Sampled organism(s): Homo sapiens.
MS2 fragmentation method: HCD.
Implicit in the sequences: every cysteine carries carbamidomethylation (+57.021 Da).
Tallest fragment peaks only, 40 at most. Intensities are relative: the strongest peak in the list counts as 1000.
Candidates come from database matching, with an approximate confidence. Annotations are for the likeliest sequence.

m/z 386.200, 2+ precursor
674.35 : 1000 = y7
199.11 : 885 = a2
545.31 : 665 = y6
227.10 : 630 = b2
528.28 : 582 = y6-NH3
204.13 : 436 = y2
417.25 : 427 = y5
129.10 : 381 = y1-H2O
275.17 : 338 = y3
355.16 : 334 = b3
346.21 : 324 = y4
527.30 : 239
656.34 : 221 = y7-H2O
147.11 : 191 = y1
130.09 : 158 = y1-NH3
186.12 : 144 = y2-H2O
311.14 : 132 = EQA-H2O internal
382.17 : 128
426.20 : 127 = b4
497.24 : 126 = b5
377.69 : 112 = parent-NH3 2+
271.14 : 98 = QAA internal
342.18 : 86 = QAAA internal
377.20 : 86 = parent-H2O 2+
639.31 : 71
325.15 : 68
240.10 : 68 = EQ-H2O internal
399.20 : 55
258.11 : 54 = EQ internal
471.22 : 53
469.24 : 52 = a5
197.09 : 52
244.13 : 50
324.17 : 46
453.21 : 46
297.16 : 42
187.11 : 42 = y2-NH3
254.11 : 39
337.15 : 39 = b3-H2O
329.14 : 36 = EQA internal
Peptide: PEQAAAGK (90%)
Molecular formula: C32H54N10O12; Share of listed intensity explained: 90%; Bonds covered: 7 of 7; Protein match: Beta-crystallin B3 (CRYBB3, P26998); Location: 8-15; Measured neutral mass: 770.385 Da